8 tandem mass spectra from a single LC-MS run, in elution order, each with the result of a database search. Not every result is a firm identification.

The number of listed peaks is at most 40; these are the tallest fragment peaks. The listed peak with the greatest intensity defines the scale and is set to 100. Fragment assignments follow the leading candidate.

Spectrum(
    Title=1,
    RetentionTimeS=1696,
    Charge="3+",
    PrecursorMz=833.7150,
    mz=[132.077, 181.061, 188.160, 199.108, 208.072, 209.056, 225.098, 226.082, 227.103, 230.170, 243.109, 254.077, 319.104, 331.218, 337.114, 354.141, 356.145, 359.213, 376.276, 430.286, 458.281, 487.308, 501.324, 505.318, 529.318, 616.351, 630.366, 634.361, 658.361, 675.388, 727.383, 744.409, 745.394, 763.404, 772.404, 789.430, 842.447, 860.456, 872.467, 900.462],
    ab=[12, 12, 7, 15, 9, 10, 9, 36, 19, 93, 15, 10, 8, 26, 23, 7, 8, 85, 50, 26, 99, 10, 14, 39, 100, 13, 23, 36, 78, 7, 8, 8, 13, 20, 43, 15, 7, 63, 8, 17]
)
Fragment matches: y1+ = 376.276 | y2+ = 505.318 | y3+ = 634.361 | y4+ = 763.404 | y5+ = 860.456 | b1+ = 359.213 | b2+ = 458.281 | b3+ = 529.318 | b4+ = 658.361 | b5+ = 772.404 | b6+ = 900.462 | y2-H2O+ = 487.308 | y3-H2O+ = 616.351 | y4-H2O+ = 745.394 | y5-H2O+ = 842.447 | a1+ = 331.218 | a2+ = 430.286 | a3+ = 501.324 | a4+ = 630.366 | a5+ = 744.409 | a6+ = 872.467 | internal PE-CO = 199.108 | internal PE = 227.103 | internal NQ = 243.109 | internal PEE = 356.145 | tag ion = 230.170
First choice: [+229.1629]-EVAENQQNQSS[+79.9663]DPEEEK[+229.1629] (tentative, 55%); else [+229.1629]-EVAENQQNQS[+79.9663]SDPEEEK[+229.1629] (tentative, 40%)
The doubt is over which residue is modified.
Protein's organism: Homo sapiens

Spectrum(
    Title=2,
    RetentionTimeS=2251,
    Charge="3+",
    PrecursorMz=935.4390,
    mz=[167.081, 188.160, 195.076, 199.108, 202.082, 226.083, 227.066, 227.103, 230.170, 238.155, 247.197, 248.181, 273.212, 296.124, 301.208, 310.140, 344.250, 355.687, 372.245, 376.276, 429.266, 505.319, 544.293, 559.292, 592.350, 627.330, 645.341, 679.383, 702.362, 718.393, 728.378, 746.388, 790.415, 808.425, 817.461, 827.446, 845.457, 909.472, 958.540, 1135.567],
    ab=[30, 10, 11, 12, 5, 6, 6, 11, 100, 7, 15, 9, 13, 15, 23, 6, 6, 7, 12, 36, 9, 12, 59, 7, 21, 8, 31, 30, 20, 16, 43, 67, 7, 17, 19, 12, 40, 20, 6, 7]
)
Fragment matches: y1+ = 376.276 | y2+ = 505.319 | y3+ = 592.350 | y4+ = 679.383 | y5+ = 808.425 | y6+ = 909.472 | y8+ = 1135.567 | b1+ = 301.208 | b2+ = 372.245 | b3+ = 429.266 | b4+ = 544.293 | b5+ = 645.341 | b6+ = 746.388 | b7+ = 845.457 | b8+ = 958.540 | y5-H2O+ = 790.415 | b5-H2O+ = 627.330 | b6-H2O+ = 728.378 | b7-H2O+ = 827.446 | a1+ = 273.212 | a2+ = 344.250 | a6+ = 718.393 | a7+ = 817.461 | internal PE-CO = 199.108 | internal NS = 202.082 | internal PE = 227.103 | tag ion = 230.170
First choice: [+229.1629]-AAGDTTVIENSDVS[+79.9663]PETESSEK[+229.1629] (leaning, 75%); else [+229.1629]-AAGDTTVIENS[+79.9663]DVSPETESSEK[+229.1629] (doubtful, 20%)
The doubt is over which residue is modified.
Protein's organism: Homo sapiens

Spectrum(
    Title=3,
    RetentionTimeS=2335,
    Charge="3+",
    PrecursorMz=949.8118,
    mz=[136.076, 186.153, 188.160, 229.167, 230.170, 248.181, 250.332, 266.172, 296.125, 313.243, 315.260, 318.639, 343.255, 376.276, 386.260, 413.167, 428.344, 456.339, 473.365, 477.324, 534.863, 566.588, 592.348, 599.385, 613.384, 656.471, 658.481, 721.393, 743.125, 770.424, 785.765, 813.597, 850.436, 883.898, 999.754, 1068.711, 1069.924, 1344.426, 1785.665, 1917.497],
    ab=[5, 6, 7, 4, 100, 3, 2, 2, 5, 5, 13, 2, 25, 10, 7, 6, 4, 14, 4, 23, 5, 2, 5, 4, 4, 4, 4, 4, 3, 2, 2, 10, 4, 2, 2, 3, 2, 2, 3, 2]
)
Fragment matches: y1+ = 376.276 | y2+ = 477.324 | y3+ = 592.348 | y4+ = 721.393 | y5+ = 850.436 | b1+ = 343.255 | b2+ = 456.339 | b3+ = 813.597 | b7++ = 613.384 | a1+ = 315.260 | a2+ = 428.344 | internal PGEE = 413.167 | immonium Y = 136.076 | tag ion = 230.170
First choice: [+229.1629]-LLK[+229.1629]PGEEPSEY[+79.9663]TDEEDTK[+229.1629] (tentative, 50%); else [+229.1629]-LLK[+229.1629]PGEEPSEYT[+79.9663]DEEDTK[+229.1629] (doubtful, 25%); else [+229.1629]-LLK[+229.1629]PGEEPS[+79.9663]EYTDEEDTK[+229.1629] (doubtful, 25%)
The doubt is over which residue is modified.
Protein's organism: Homo sapiens

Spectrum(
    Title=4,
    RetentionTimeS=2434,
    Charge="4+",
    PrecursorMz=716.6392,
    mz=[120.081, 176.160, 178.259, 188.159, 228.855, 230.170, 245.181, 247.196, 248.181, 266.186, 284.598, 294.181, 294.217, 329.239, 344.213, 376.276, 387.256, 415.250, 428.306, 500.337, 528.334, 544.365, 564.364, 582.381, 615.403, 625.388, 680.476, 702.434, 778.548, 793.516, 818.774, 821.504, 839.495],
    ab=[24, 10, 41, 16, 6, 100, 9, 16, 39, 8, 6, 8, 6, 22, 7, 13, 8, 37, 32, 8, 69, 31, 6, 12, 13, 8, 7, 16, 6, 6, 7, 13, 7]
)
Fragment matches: y1+ = 376.276 | y3+ = 544.365 | y4+ = 615.403 | y5+ = 702.434 | y6+ = 839.495 | b1+ = 344.213 | b2+ = 415.250 | b3+ = 528.334 | b4+ = 625.388 | b6+ = 821.504 | a2+ = 387.256 | a3+ = 500.337 | a6+ = 793.516 | internal PPV = 294.181 | tag ion = 230.170
First choice: [+229.1629]-NALPPVLTTVNGQS[+79.9663]PPEHSAPAK[+229.1629] (tentative, 60%); else [+229.1629]-NALPPVLT[+79.9663]TVNGQSPPEHSAPAK[+229.1629] (doubtful, 15%); else [+229.1629]-NALPPVLTT[+79.9663]VNGQSPPEHSAPAK[+229.1629] (doubtful, 10%)
The doubt is over which residue is modified.
Protein's organism: Homo sapiens

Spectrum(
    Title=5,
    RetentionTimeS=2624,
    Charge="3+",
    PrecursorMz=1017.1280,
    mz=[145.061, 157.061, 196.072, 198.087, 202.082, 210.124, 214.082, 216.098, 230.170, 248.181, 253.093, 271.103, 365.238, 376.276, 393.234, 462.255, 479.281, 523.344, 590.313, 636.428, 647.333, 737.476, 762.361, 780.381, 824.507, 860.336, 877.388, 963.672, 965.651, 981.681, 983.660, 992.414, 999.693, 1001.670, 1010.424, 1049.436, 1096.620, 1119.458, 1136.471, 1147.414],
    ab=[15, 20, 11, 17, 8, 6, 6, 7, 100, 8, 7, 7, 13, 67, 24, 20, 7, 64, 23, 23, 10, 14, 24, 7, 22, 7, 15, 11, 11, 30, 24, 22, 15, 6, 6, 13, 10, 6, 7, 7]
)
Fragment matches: y1+ = 376.276 | y2+ = 523.344 | y3+ = 636.428 | y4+ = 737.476 | y5+ = 824.507 | y8+ = 1096.620 | b1+ = 393.234 | b5+ = 860.336 | b8+ = 1147.414 | b2-H3PO4+ = 462.255 | b3-H3PO4+ = 590.313 | b4-H3PO4+ = 647.333 | b5-H3PO4+ = 762.361 | b6-H3PO4+ = 877.388 | b7-H3PO4+ = 992.414 | b8-H3PO4+ = 1049.436 | b9-H3PO4+ = 1136.471 | a1+ = 365.238 | internal GS = 145.061 | internal SQ-H2O = 198.087 | internal SGG = 202.082 | internal SQ = 216.098 | tag ion = 230.170
First choice: [+229.1629]-YS[+79.9663]QGDDDGSSSSGGSSVAGSQSTLFK[+229.1629] (confident, 99%)
Elemental formula: C117[13C]8H196N31[15N]2O53P
Bond coverage: 9 of 25
Protein's organism: Homo sapiens

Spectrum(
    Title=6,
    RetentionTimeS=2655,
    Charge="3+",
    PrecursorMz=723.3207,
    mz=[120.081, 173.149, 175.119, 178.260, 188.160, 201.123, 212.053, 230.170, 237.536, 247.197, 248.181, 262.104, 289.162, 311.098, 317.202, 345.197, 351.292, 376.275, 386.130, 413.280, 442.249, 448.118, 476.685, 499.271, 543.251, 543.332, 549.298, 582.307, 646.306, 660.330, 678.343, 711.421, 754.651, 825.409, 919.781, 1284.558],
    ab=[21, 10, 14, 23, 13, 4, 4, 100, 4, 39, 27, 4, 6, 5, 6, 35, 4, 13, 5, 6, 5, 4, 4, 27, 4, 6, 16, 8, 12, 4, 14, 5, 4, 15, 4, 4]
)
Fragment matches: y1+ = 175.119 | y5+ = 549.298 | y6+ = 678.343 | y7+ = 825.409 | b1+ = 345.197 | b2+ = 442.249 | b3+ = 499.271 | b4+ = 646.306 | y6-H2O+ = 660.330 | b4-CH4SO+ = 582.307 | a1+ = 317.202 | internal SSS = 262.104 | immonium F = 120.081 | tag ion = 230.170
First choice: [+229.1629]-DPGM[+15.9949]TGS[+79.9663]SGDIFESSSLR (doubtful, 35%); else [+229.1629]-DPGM[+15.9949]TGSS[+79.9663]GDIFESSSLR (doubtful, 30%); else [+229.1629]-DPGM[+15.9949]T[+79.9663]GSSGDIFESSSLR (doubtful, 20%)
The doubt is over which residue is modified.
Protein's organism: Homo sapiens

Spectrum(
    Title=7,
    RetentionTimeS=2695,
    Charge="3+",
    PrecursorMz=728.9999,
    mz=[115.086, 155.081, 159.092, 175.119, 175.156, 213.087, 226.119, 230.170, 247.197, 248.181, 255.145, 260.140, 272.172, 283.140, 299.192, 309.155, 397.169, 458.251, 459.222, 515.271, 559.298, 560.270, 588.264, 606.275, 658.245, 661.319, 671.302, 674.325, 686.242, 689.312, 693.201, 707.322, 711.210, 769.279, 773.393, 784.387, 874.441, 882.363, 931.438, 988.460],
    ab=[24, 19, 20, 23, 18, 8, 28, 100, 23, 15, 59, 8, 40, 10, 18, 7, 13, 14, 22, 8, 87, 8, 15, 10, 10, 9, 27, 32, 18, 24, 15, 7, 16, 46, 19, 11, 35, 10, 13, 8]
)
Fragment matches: y1+ = 175.119 | y2+ = 272.172 | y3+ = 458.251 | y4+ = 559.298 | y5+ = 674.325 | y6+ = 773.393 | y7+ = 874.441 | b1+ = 397.169 | b3+ = 686.242 | y2-NH3+ = 255.145 | b2-H3PO4+ = 459.222 | b3-H3PO4+ = 588.264 | b4-H3PO4+ = 689.312 | b4-H2O+ = 769.279 | b5-H2O+ = 882.363 | b6-H3PO4+ = 931.438 | b7-H3PO4+ = 988.460 | a3+ = 658.245 | internal GP = 155.081 | internal PQ = 226.119 | internal GPQ = 283.140 | immonium W = 159.092 | tag ion = 230.170
First choice: [+229.1629]-S[+79.9663]C[+57.0215]ETLEGPQTVDTWPR (confident, 99%)
Elemental formula: C87[13C]4H143N23[15N]O34PS
Bond coverage: 9 of 15
Protein's organism: Homo sapiens

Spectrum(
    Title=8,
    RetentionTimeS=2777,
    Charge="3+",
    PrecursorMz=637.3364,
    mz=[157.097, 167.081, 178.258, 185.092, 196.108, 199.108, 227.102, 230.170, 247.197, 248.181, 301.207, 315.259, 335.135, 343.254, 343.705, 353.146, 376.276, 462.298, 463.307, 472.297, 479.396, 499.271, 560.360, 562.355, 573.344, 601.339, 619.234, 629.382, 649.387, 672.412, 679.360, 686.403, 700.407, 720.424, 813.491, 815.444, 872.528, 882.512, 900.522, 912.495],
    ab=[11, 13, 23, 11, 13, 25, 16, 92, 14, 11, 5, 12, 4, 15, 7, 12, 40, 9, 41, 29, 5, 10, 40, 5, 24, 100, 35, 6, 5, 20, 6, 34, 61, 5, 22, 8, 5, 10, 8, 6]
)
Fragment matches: y1+ = 376.276 | y2+ = 463.307 | y3+ = 560.360 | b1+ = 343.254 | b2+ = 472.297 | b3+ = 601.339 | b4+ = 700.407 | b5+ = 813.491 | b6+ = 900.522 | y4-H3PO4+ = 629.382 | y5-H3PO4+ = 686.403 | y5-H3PO4++ = 343.705 | y6-H3PO4+ = 815.444 | y7-H3PO4+ = 912.495 | b6-H2O+ = 882.512 | a1+ = 315.259 | a3+ = 573.344 | a4+ = 672.412 | a6+ = 872.528 | internal SP-CO = 157.097 | internal SP-H2O = 167.081 | internal SP = 185.092 | internal PE-CO = 199.108 | internal PE = 227.102 | tag ion = 230.170
First choice: [+229.1629]-IEEVLSPEGS[+79.9663]PSK[+229.1629] (confident, 99%)
Elemental formula: C75[13C]8H139N16[15N]2O30P
Bond coverage: 9 of 12
Protein's organism: Homo sapiens

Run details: Organism: Homo sapiens. The study asks how the orphan receptor GPR146 shapes protein abundance and phosphorylation signalling in human SGBS preadipocytes. Control and GPR146 knockdown cells (three replicates each) were multiplexed with TMT6plex and analysed as total proteome input and as TiO2-enriched phosphopeptides, each fractionated by high-pH reversed phase. Experimental condition: strain: SGBS; material: preadipocyte cells; extract: TiO2-enriched phosphopeptides; multiplexed conditions: control and GPR146 knockdown, 3 replicates each. Proteins were proteolysed with trypsin. Which instrument and fragmentation? Orbitrap Fusion Lumos and HCD.